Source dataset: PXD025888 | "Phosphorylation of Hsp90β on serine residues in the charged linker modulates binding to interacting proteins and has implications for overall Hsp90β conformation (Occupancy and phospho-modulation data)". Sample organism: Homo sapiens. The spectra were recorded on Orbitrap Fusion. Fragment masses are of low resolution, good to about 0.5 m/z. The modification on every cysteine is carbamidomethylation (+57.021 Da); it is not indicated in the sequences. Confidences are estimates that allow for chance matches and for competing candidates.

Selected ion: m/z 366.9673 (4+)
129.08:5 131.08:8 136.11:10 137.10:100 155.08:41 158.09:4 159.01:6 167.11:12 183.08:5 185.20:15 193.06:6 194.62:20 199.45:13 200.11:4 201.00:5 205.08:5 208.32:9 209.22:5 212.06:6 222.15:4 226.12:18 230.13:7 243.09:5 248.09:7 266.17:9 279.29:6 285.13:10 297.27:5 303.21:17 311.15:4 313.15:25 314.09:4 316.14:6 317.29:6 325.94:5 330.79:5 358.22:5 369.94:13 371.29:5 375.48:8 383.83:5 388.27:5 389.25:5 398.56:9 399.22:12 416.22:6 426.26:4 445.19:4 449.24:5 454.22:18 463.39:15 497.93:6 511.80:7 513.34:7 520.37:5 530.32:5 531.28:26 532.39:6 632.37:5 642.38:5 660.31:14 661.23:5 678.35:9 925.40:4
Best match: R(+10.01)K(+8.01)LDEK(+8.01)ENLSAK(+8.01)
Reliability: high
Chemical formula: C36[13C]24H107N9[15N]10O21 | Calculated mass: 1463.8398 Da | Error: +0.2 ppm | Matched intensity: 54% | Cleavages seen: 10 of 11 | Protein's organism: Homo sapiens | Precursor neutral mass: 1463.840 Da | Order not shown by the fragments: R1-K2
Peak identities: 137.10 y1-H2O | 155.08 y1 | 226.12 y2 | 266.17 b4²⁺ or b6³⁺ | 285.13 b2-H2O | 303.21 b2 | 313.15 y3 | 398.56 b6²⁺ | 416.22 b3 | 426.26 y4 | 454.22 b7-H2O²⁺ | 463.39 b7²⁺ | 513.34 b4-H2O | 520.37 b8²⁺ | 531.28 b4 | 532.39 b4 M+1 | 632.37 a5 | 642.38 b5-H2O | 660.31 b5 | 661.23 b5 M+1 | 925.40 b7